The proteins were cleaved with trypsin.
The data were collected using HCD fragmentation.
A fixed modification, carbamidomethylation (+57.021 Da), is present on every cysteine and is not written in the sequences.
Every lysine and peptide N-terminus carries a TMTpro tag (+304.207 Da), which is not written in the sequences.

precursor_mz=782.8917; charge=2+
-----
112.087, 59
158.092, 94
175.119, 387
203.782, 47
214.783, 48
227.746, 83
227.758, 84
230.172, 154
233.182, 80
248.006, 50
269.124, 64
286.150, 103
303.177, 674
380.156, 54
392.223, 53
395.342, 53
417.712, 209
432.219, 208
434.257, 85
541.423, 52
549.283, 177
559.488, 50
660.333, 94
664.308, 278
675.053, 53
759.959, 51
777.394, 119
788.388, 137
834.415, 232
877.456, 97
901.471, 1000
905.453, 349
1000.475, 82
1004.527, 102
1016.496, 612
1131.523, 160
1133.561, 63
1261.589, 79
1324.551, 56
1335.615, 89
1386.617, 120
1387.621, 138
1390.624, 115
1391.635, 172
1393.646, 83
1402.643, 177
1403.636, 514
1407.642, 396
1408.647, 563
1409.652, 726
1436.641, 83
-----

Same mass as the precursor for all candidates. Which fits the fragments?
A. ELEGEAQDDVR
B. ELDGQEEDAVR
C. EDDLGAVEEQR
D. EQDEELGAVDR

C, i.e. EDDLGAVEEQR.

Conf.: 0.99
Labelled peaks:
- 112.09: Imm-R-NH3
- 158.09: y1-NH3
- 175.12: y1
- 286.15: y2-NH3
- 303.18: y2
- 432.22: y3
- 434.26: b1
- 549.28: b2
- 660.33: y5
- 664.31: b3
- 777.39: b4
- 788.39: y7
- 834.42: b5
- 877.46: a6
- 901.47: y8
- 905.45: b6
- 1004.53: b7
- 1016.50: y9
- 1131.52: y10
- 1133.56: b8